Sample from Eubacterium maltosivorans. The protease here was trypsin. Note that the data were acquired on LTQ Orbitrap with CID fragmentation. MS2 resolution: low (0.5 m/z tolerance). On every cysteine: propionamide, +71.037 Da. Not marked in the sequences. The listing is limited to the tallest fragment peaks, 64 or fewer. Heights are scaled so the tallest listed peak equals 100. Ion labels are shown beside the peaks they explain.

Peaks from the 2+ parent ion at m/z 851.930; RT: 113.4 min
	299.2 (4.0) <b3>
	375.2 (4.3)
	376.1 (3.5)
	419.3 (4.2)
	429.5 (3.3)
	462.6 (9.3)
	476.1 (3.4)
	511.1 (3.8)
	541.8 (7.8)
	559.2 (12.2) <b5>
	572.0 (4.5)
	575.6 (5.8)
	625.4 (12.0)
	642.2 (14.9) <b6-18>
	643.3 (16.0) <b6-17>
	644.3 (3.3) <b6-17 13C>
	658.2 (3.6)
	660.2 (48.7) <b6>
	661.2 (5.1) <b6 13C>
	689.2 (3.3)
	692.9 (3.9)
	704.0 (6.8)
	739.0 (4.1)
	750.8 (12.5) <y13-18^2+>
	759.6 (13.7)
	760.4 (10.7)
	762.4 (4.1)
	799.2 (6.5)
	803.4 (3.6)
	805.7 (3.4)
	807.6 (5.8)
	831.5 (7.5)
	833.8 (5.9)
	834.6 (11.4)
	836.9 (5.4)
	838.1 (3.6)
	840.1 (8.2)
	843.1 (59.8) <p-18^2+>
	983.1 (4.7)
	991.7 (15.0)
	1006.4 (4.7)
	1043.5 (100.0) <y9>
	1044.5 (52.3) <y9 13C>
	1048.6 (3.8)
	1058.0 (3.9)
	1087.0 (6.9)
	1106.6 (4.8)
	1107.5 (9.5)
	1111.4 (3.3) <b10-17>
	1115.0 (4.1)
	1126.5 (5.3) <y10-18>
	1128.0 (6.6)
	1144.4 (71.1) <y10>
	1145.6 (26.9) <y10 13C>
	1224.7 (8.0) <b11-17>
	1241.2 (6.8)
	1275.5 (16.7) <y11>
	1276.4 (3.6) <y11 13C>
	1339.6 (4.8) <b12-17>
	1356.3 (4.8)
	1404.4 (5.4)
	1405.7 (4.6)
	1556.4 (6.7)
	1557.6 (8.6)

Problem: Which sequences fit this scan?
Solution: AINEMTPEEIIDTVK
Est. probability: 99%

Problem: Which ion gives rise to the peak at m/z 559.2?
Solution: The m/z 559.2 peak is b5, meaning the first 5 residues (AINEM), charge 1+.

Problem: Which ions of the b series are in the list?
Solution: b3, b5 and b6.

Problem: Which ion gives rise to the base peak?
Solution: m/z 1043.5 is labelled y9, which refers to the last 9 residues (PEEIIDTVK), charge 1+.